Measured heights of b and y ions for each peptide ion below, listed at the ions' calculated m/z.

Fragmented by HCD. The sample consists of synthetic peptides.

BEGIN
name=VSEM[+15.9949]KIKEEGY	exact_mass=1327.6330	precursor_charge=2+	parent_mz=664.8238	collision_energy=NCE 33
peak_mz=182.0812, rel_int=78, assignment=y1
peak_mz=187.1077, rel_int=34, assignment=b2
peak_mz=239.1026, rel_int=55, assignment=y2
peak_mz=316.1503, rel_int=15, assignment=b3
peak_mz=368.1452, rel_int=7, assignment=y3
peak_mz=433.7346, rel_int=3, assignment=y7++
peak_mz=463.1857, rel_int=12, assignment=b4
peak_mz=497.1878, rel_int=7, assignment=y4
peak_mz=507.2522, rel_int=32, assignment=y8++
peak_mz=545.7761, rel_int=16, assignment=b9++
peak_mz=571.7736, rel_int=16, assignment=y9++
peak_mz=574.2868, rel_int=28, assignment=b10++
peak_mz=591.2807, rel_int=12, assignment=b5
peak_mz=615.2896, rel_int=100, assignment=y10++
peak_mz=625.2828, rel_int=73, assignment=y5
peak_mz=704.3647, rel_int=20, assignment=b6
peak_mz=738.3668, rel_int=48, assignment=y6
peak_mz=866.4618, rel_int=40, assignment=y7
peak_mz=961.5023, rel_int=8, assignment=b8
peak_mz=1013.4972, rel_int=16, assignment=y8
peak_mz=1090.5449, rel_int=4, assignment=b9
peak_mz=1142.5398, rel_int=8, assignment=y9
peak_mz=1147.5664, rel_int=5, assignment=b10
peak_mz=1229.5718, rel_int=9, assignment=y10
END

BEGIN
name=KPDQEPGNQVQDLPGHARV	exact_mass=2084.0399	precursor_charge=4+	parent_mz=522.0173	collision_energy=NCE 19
peak_mz=226.1550, rel_int=2, assignment=b2
peak_mz=241.6453, rel_int=1, assignment=y4++
peak_mz=299.6452, rel_int=2, assignment=b5++
peak_mz=318.6824, rel_int=6, assignment=y6++
peak_mz=331.5139, rel_int=5, assignment=y9+++
peak_mz=341.1819, rel_int=1, assignment=b3
peak_mz=345.2245, rel_int=1, assignment=y3
peak_mz=348.1716, rel_int=3, assignment=b6++
peak_mz=364.5367, rel_int=6, assignment=y10+++
peak_mz=375.2245, rel_int=8, assignment=y7++
peak_mz=376.6823, rel_int=3, assignment=b7++
peak_mz=407.2229, rel_int=5, assignment=y11+++
peak_mz=432.7379, rel_int=12, assignment=y8++
peak_mz=433.7038, rel_int=13, assignment=b8++
peak_mz=445.2372, rel_int=7, assignment=y12+++
peak_mz=464.2444, rel_int=1, assignment=y13+++
peak_mz=469.2405, rel_int=4, assignment=b4
peak_mz=482.2834, rel_int=1, assignment=y4
peak_mz=496.5953, rel_int=23, assignment=y14+++
peak_mz=496.7672, rel_int=100, assignment=y9++
peak_mz=497.7331, rel_int=41, assignment=b9++
peak_mz=539.6095, rel_int=1, assignment=y15+++
peak_mz=546.3015, rel_int=60, assignment=y10++
peak_mz=547.2673, rel_int=19, assignment=b10++
peak_mz=582.2957, rel_int=1, assignment=y16+++
peak_mz=598.2831, rel_int=25, assignment=b5
peak_mz=610.3307, rel_int=18, assignment=y11++
peak_mz=620.6380, rel_int=1, assignment=y17+++
peak_mz=636.3576, rel_int=9, assignment=y6
peak_mz=652.9890, rel_int=1, assignment=y18+++
peak_mz=667.3522, rel_int=6, assignment=y12++
peak_mz=668.8101, rel_int=2, assignment=b12++
peak_mz=695.3359, rel_int=1, assignment=b6
peak_mz=695.8629, rel_int=4, assignment=y13++
peak_mz=744.3893, rel_int=5, assignment=y14++
peak_mz=749.4417, rel_int=1, assignment=y7
peak_mz=752.3574, rel_int=8, assignment=b7
peak_mz=864.4686, rel_int=2, assignment=y8
peak_mz=866.4003, rel_int=6, assignment=b8
peak_mz=992.5272, rel_int=1, assignment=y9
peak_mz=994.4589, rel_int=5, assignment=b9
peak_mz=1093.5272, rel_int=1, assignment=b10
END

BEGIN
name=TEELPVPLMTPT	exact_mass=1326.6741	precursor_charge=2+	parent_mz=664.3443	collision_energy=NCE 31
peak_mz=217.1183, rel_int=100, assignment=y2
peak_mz=231.0975, rel_int=27, assignment=b2
peak_mz=318.1660, rel_int=16, assignment=y3
peak_mz=360.1401, rel_int=37, assignment=b3
peak_mz=449.2065, rel_int=2, assignment=y4
peak_mz=473.2242, rel_int=13, assignment=b4
peak_mz=570.2770, rel_int=8, assignment=b5
peak_mz=659.3433, rel_int=21, assignment=y6
peak_mz=669.3454, rel_int=12, assignment=b6
peak_mz=766.3981, rel_int=3, assignment=b7
peak_mz=879.4822, rel_int=5, assignment=b8
peak_mz=1010.5227, rel_int=1, assignment=b9
peak_mz=1111.5704, rel_int=3, assignment=b10
END

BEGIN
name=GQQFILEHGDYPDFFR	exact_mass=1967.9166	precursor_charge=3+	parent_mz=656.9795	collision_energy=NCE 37
peak_mz=175.1190, rel_int=30, assignment=y1
peak_mz=186.0873, rel_int=78, assignment=b2
peak_mz=314.1459, rel_int=19, assignment=b3
peak_mz=322.1874, rel_int=8, assignment=y2
peak_mz=341.1714, rel_int=10, assignment=y5++
peak_mz=422.7030, rel_int=1, assignment=y6++
peak_mz=461.2143, rel_int=5, assignment=b4
peak_mz=469.2558, rel_int=99, assignment=y3
peak_mz=577.2567, rel_int=75, assignment=y9++
peak_mz=584.2827, rel_int=21, assignment=y4
peak_mz=641.7780, rel_int=8, assignment=y10++
peak_mz=681.3355, rel_int=74, assignment=y5
peak_mz=698.3200, rel_int=14, assignment=y11++
peak_mz=754.8621, rel_int=9, assignment=y12++
peak_mz=828.3963, rel_int=10, assignment=y13++
peak_mz=844.3988, rel_int=100, assignment=y6
peak_mz=959.4258, rel_int=18, assignment=y7
peak_mz=1016.4472, rel_int=87, assignment=y8
peak_mz=1153.5061, rel_int=40, assignment=y9
peak_mz=1282.5487, rel_int=20, assignment=y10
peak_mz=1395.6328, rel_int=12, assignment=y11
peak_mz=1508.7168, rel_int=4, assignment=y12
END

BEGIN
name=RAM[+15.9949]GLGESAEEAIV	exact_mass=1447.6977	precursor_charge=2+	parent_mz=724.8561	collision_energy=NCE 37
peak_mz=118.0863, rel_int=4, assignment=y1
peak_mz=228.1455, rel_int=3, assignment=b2
peak_mz=231.1703, rel_int=31, assignment=y2
peak_mz=366.1789, rel_int=13, assignment=b7++
peak_mz=375.1809, rel_int=10, assignment=b3
peak_mz=409.6949, rel_int=22, assignment=b8++
peak_mz=432.2024, rel_int=4, assignment=b4
peak_mz=445.2134, rel_int=8, assignment=b9++
peak_mz=509.7347, rel_int=18, assignment=b10++
peak_mz=545.2864, rel_int=42, assignment=b5
peak_mz=574.2560, rel_int=7, assignment=b11++
peak_mz=602.3079, rel_int=15, assignment=b6
peak_mz=731.3505, rel_int=56, assignment=b7
peak_mz=818.3825, rel_int=53, assignment=b8
peak_mz=889.4196, rel_int=100, assignment=b9
peak_mz=1018.4622, rel_int=77, assignment=b10
peak_mz=1147.5048, rel_int=56, assignment=b11
peak_mz=1218.5419, rel_int=57, assignment=b12
END

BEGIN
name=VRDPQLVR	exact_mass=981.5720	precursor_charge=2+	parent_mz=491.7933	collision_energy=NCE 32
peak_mz=175.1190, rel_int=58, assignment=y1
peak_mz=256.1768, rel_int=11, assignment=b2
peak_mz=274.1874, rel_int=22, assignment=y2
peak_mz=371.2037, rel_int=58, assignment=b3
peak_mz=442.2591, rel_int=6, assignment=y7++
peak_mz=596.3151, rel_int=13, assignment=b5
peak_mz=612.3828, rel_int=100, assignment=y5
peak_mz=709.3992, rel_int=17, assignment=b6
peak_mz=727.4097, rel_int=23, assignment=y6
peak_mz=808.4676, rel_int=17, assignment=b7
END

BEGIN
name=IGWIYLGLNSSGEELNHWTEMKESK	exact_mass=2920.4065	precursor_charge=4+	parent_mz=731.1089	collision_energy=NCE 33
peak_mz=147.1128, rel_int=53, assignment=y1
peak_mz=171.1128, rel_int=42, assignment=b2
peak_mz=234.1448, rel_int=37, assignment=y2
peak_mz=357.1921, rel_int=100, assignment=b3
peak_mz=363.1874, rel_int=31, assignment=y3
peak_mz=470.2762, rel_int=29, assignment=b4
peak_mz=491.2824, rel_int=24, assignment=y4
peak_mz=622.3229, rel_int=24, assignment=y5
peak_mz=633.3395, rel_int=34, assignment=b5
peak_mz=701.8428, rel_int=18, assignment=y11++
peak_mz=751.3655, rel_int=17, assignment=y6
peak_mz=766.3641, rel_int=19, assignment=y12++
peak_mz=803.4450, rel_int=27, assignment=b7
peak_mz=852.4131, rel_int=30, assignment=y7
peak_mz=859.3961, rel_int=76, assignment=y14++
peak_mz=902.9122, rel_int=71, assignment=y15++
peak_mz=946.4282, rel_int=70, assignment=y16++
peak_mz=1003.4496, rel_int=56, assignment=y17++
peak_mz=1038.4924, rel_int=34, assignment=y8
peak_mz=1088.5024, rel_int=37, assignment=y19++
END

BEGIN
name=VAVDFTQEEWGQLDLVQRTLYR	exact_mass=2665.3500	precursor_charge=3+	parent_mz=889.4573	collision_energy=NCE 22
peak_mz=171.1128, rel_int=56, assignment=b2
peak_mz=270.1812, rel_int=23, assignment=b3
peak_mz=385.2082, rel_int=35, assignment=b4
peak_mz=532.2766, rel_int=16, assignment=b5
peak_mz=731.4122, rel_int=22, assignment=y12++
peak_mz=761.3828, rel_int=18, assignment=b7
peak_mz=824.4519, rel_int=26, assignment=y13++
peak_mz=953.4945, rel_int=39, assignment=y15++
peak_mz=1017.5238, rel_int=67, assignment=y16++
peak_mz=1068.0476, rel_int=82, assignment=y17++
peak_mz=1141.5818, rel_int=66, assignment=y18++
peak_mz=1199.0953, rel_int=100, assignment=y19++
peak_mz=1248.6295, rel_int=41, assignment=y20++
END

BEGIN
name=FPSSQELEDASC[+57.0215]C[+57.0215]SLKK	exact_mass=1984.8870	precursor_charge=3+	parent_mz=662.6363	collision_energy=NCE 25
peak_mz=147.1128, rel_int=9, assignment=y1
peak_mz=245.1284, rel_int=22, assignment=b2
peak_mz=275.2078, rel_int=5, assignment=y2
peak_mz=332.1605, rel_int=7, assignment=b3
peak_mz=388.2918, rel_int=2, assignment=y3
peak_mz=398.1962, rel_int=4, assignment=y6++
peak_mz=419.1925, rel_int=2, assignment=b4
peak_mz=441.7122, rel_int=8, assignment=y7++
peak_mz=475.3239, rel_int=2, assignment=y4
peak_mz=477.2308, rel_int=20, assignment=y8++
peak_mz=534.7443, rel_int=10, assignment=y9++
peak_mz=547.2511, rel_int=3, assignment=b5
peak_mz=599.2656, rel_int=5, assignment=y10++
peak_mz=635.3545, rel_int=5, assignment=y5
peak_mz=655.8076, rel_int=7, assignment=y11++
peak_mz=676.2937, rel_int=12, assignment=b6
peak_mz=720.3289, rel_int=12, assignment=y12++
peak_mz=784.3582, rel_int=8, assignment=y13++
peak_mz=789.3777, rel_int=5, assignment=b7
peak_mz=795.3851, rel_int=5, assignment=y6
peak_mz=827.8742, rel_int=18, assignment=y14++
peak_mz=871.3902, rel_int=100, assignment=y15++
peak_mz=882.4172, rel_int=15, assignment=y7
peak_mz=918.4203, rel_int=4, assignment=b8
peak_mz=919.9166, rel_int=33, assignment=y16++
peak_mz=953.4543, rel_int=3, assignment=y8
peak_mz=1033.4473, rel_int=11, assignment=b9
peak_mz=1068.4812, rel_int=8, assignment=y9
peak_mz=1104.4844, rel_int=2, assignment=b10
peak_mz=1197.5238, rel_int=4, assignment=y10
END

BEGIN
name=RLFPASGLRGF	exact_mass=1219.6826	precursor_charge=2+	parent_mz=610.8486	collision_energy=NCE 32
peak_mz=166.0863, rel_int=47, assignment=y1
peak_mz=223.1077, rel_int=36, assignment=y2
peak_mz=270.1924, rel_int=17, assignment=b2
peak_mz=402.7218, rel_int=14, assignment=y8++
peak_mz=417.2609, rel_int=43, assignment=b3
peak_mz=476.2560, rel_int=11, assignment=y9++
peak_mz=499.7983, rel_int=100, assignment=b9++
peak_mz=514.3137, rel_int=17, assignment=b4
peak_mz=528.3091, rel_int=27, assignment=b10++
peak_mz=549.3143, rel_int=6, assignment=y5
peak_mz=585.3508, rel_int=23, assignment=b5
peak_mz=636.3464, rel_int=14, assignment=y6
peak_mz=672.3828, rel_int=20, assignment=b6
peak_mz=707.3835, rel_int=12, assignment=y7
peak_mz=729.4042, rel_int=58, assignment=b7
peak_mz=804.4363, rel_int=98, assignment=y8
peak_mz=842.4883, rel_int=45, assignment=b8
peak_mz=951.5047, rel_int=55, assignment=y9
peak_mz=1064.5887, rel_int=54, assignment=y10
END